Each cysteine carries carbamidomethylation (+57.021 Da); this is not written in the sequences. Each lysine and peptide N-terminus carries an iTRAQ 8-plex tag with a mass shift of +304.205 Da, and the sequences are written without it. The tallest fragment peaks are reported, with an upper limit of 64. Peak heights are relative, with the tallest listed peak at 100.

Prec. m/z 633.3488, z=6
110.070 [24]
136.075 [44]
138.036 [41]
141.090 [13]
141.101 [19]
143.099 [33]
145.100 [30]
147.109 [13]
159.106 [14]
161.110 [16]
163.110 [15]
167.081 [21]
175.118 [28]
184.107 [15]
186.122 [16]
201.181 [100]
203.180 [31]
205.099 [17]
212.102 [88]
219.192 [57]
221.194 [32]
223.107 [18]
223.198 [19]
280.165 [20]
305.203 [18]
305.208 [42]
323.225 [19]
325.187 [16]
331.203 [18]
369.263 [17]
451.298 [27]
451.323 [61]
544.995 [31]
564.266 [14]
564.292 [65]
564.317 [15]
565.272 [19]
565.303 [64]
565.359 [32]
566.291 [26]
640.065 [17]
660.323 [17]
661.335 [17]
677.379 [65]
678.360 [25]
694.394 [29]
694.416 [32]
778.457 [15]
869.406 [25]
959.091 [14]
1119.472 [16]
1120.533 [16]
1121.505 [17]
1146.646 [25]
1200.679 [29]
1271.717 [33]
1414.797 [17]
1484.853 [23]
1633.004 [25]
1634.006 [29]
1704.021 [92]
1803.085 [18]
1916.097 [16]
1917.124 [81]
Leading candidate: KKYGQDAVNVGDEGGFAPNIQENK [90%]
Matched intensity: 33%; Neutral mass: 3794.049 Da; Residues the ladder does not order: K2-D6, V10-A17, P18-Q21
Ion assignments:
b7+ 1704.021
b9+ 1917.124
y3-NH3+ 677.379
y7-NH3++ 565.303
y1+ 451.323
immonium Y 136.075
y2+ 565.359
b6+++ 544.995
y3+ 694.394
b6+ isotope 1634.006
b6+ 1633.004
y7+ 1146.646
b8+ 1803.085
b1++ 369.263
internal PNI 325.187

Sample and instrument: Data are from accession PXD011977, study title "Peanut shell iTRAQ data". The sample material stems from Arachis hypogaea. Experimental condition: run type: fraction series; material: shell; extract: high-pH reversed-phase peptide fraction; itraq channels: mixed treatment conditions. The sample was digested using trypsin. Instrument = TripleTOF 5600.